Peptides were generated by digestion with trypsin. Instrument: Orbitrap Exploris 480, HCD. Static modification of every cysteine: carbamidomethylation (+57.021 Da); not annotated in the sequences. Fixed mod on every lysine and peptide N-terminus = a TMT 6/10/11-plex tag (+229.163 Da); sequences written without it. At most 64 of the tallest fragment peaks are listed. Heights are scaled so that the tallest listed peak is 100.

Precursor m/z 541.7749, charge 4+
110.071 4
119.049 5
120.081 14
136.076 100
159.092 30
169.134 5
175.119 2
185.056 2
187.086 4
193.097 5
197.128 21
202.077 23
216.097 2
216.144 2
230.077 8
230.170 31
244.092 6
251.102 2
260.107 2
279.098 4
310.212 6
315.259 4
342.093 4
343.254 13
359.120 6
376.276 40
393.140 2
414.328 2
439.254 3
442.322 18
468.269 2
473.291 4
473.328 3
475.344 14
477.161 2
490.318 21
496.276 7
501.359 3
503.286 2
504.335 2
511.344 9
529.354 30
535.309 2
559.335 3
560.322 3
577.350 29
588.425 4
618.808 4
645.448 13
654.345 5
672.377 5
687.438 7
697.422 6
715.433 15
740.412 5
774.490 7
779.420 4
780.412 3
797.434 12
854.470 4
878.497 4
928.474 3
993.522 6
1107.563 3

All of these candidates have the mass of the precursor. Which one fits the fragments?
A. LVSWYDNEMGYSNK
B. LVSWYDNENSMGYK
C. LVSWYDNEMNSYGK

A, i.e. LVSWYDNEMGYSNK. Totals of matched b and y ions: 13 for A, 9 for B and 10 for C.

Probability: 0.99
Annotation: 136.076 -> immonium Y, 159.092 -> immonium W, 216.097 -> NE-CO internal, 230.077 -> DN internal, 230.170 -> whole tag, 244.092 -> NE internal, 251.102 -> YS internal, 279.098 -> YD internal, 315.259 -> a1, 343.254 -> b1, 359.120 -> DNE internal, 376.276 -> y1, 393.140 -> YDN internal, 414.328 -> a2, 442.322 -> b2, 473.291 -> y2-NH3, 490.318 -> y2, 501.359 -> a3, 511.344 -> b3-H2O, 529.354 -> b3, 559.335 -> y3-H2O, 560.322 -> y3-NH3, 577.350 -> y3, 687.438 -> a4, 697.422 -> b4-H2O, 715.433 -> b4, 740.412 -> y4, 779.420 -> y5-H2O, 780.412 -> y5-NH3, 797.434 -> y5, 878.497 -> b5, 928.474 -> y6, 993.522 -> b6, 1107.563 -> b7